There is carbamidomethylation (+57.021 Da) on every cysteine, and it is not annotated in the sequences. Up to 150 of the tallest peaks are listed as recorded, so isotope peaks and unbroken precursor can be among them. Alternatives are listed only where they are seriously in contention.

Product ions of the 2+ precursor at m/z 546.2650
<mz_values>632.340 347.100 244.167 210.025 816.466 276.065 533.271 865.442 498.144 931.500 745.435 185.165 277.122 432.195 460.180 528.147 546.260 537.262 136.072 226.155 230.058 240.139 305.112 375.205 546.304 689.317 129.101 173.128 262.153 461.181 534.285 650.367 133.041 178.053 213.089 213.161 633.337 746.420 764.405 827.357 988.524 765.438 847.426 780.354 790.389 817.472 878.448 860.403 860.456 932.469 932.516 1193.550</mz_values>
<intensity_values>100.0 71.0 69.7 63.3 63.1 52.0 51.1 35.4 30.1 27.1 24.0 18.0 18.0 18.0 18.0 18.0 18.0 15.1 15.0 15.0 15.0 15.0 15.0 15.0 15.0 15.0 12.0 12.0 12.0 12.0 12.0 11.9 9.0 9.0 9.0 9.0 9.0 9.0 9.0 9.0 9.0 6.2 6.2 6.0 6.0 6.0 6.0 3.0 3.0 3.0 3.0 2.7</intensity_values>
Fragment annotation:
| m/z | ion |
|---|---|
| 244.167 | y2+ |
| 375.205 | y3+ |
| 533.271 | y5+ |
| 632.340 | y6+ |
| 745.435 | y7+ |
| 816.466 | y8+ |
| 931.500 | y9+ |
| 276.065 | b2+ |
| 347.100 | b3+ |
| 460.180 | b4+ |
| 129.101 | y1-H2O+ |
| 226.155 | y2-H2O+ |
| 133.041 | a1+ |
| 537.262 | parent-H2O++ |
| 546.260 | parent++ |
| 185.165 | IV-CO internal |
| 213.161 | IV internal |
| 817.472 | y8+ iso1 |
ID: CDAIVGTMPK [0.99]
PTMs: only the fixed ones
Precursor error: +0.3 ppm
Bond coverage: 7 of 9
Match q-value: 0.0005
Source protein: Thioredoxin M3, chloroplastic (LOC101505247, A0A1S2YIB9)
Species: Cicer arietinum
Measured neutral mass: 1090.515 Da
Order taken from the database: G6-T7, P9-K10

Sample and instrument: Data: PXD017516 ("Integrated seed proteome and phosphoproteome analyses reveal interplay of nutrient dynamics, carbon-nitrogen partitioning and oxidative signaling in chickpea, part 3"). The origin of the sample is Cicer arietinum. Phosphoproteome study of chickpea seeds across three sequential developmental phases (nutrient synthesis, accumulation and utilization), spanning the photoheterotrophic developing seed to mature and germinating seeds. TiO2-enriched phosphopeptides from each phase were analysed in triplicate. Cleavage enzyme: trypsin. Recorded on TripleTOF 6600.